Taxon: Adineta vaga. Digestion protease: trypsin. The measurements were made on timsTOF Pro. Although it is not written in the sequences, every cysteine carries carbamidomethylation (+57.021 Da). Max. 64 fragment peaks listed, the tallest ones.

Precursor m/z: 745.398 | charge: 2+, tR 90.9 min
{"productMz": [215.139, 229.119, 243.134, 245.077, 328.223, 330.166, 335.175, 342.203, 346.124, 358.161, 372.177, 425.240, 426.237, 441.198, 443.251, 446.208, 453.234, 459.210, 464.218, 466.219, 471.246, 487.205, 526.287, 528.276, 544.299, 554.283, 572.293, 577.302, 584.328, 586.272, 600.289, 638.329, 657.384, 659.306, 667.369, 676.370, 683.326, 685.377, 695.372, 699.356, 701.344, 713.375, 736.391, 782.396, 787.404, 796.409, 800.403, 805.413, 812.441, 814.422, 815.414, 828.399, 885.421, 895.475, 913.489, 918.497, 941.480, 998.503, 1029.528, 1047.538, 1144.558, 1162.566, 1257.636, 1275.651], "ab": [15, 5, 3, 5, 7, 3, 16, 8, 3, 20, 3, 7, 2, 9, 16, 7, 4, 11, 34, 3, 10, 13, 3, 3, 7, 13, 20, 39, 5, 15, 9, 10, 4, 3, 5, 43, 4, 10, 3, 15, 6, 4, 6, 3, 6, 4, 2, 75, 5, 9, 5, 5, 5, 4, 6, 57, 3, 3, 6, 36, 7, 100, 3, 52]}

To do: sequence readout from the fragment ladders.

For the precursor at m/z 745.398 in charge state 2+, the neutral mass is 1488.781 Da.

y ladder from the C-terminus, baseline water + proton = 19.018:
y 335.175: +316.157 = an unassigned stretch
y 464.218: +129.043 = E
y 577.302: +113.084 = L/I
y 676.370: +99.068 = V
y 805.413: +129.043 = E
y 918.497: +113.084 = L/I
y 1047.538: +129.041 = E
y 1162.566: +115.028 = D
y 1275.651: +113.085 = L/I
How far from the last y ion to MH+? 214.14 = a gap, perhaps L/I + T

Series: b; read from: N-terminus; start: a proton (1.007):
b2 215.139: +214.132 = a gap, perhaps L/I + T
b3 328.223: +113.084 = L/I
b4 443.251: +115.028 = D
b5 572.293: +129.042 = E
b6 685.377: +113.084 = L/I
b7 814.422: +129.045 = E
b8 913.489: +99.067 = V

From these steps alone: <gap 214.132>LDELEVLE<gap 316.157>. I and L are not distinguished.

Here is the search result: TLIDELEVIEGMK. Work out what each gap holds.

TL accounts for the 214.132 gap (calc. 214.132).
GMK accounts for the 316.157 gap (calc. 316.157).
The peptide's calculated mass is 1488.775 Da.

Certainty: very high, 99%
Annotation: 215.139 = b2 | 229.119 = internal ID | 243.134 = internal EL | 245.077 = internal DE | 328.223 = b3 | 335.175 = y3 | 342.203 = internal LID | 358.161 = internal IDE | 372.177 = internal ELE | 425.240 = b4-H2O | 443.251 = b4 | 446.208 = y4-H2O | 464.218 = y4 | 471.246 = internal LIDE | 487.205 = internal DELE | 544.299 = a5 | 554.283 = b5-H2O | 572.293 = b5 | 577.302 = y5 | 638.329 = y11²⁺ | 657.384 = a6 | 667.369 = b6-H2O | 676.370 = y6 | 685.377 = b6 | 736.391 = precursor-H2O²⁺ | 787.404 = y7-H2O | 796.409 = b7-H2O | 805.413 = y7 | 814.422 = b7 | 895.475 = b8-H2O | 913.489 = b8 | 918.497 = y8 | 1029.528 = y9-H2O | 1047.538 = y9 | 1144.558 = y10-H2O | 1162.566 = y10 | 1257.636 = y11-H2O | 1275.651 = y11